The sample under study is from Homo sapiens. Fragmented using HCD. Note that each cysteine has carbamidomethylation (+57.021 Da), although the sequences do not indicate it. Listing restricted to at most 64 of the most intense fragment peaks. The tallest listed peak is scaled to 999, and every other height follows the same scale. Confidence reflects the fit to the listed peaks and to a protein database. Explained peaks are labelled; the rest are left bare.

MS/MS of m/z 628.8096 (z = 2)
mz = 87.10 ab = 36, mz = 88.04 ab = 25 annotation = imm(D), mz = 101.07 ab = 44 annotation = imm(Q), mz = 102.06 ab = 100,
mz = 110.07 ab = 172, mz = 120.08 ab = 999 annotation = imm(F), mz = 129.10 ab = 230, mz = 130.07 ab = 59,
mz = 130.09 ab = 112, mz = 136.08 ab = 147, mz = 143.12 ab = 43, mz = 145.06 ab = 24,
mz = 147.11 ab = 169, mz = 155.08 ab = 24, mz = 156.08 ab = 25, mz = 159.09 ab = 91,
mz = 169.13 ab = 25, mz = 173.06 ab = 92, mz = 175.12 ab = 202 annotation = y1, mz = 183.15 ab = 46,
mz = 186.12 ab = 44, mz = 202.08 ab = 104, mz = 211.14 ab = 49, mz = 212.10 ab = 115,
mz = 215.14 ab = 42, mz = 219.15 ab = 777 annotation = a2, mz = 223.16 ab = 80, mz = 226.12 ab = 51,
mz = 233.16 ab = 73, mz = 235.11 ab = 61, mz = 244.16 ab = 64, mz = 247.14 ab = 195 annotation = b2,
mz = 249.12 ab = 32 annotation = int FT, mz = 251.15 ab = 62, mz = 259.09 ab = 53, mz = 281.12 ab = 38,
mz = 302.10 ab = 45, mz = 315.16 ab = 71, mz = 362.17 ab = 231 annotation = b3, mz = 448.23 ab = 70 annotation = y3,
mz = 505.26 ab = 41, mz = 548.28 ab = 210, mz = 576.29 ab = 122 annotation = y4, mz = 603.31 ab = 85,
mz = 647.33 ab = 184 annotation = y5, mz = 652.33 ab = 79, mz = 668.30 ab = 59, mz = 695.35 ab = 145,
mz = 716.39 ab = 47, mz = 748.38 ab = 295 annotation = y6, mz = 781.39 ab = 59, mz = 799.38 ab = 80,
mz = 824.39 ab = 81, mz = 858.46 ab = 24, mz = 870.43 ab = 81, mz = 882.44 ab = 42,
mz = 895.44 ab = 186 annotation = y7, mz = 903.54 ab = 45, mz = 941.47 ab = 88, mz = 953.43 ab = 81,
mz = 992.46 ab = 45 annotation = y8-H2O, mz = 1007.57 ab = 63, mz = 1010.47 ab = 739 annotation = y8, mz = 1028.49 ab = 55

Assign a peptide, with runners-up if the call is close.
FVDFTAQCLR - 0.99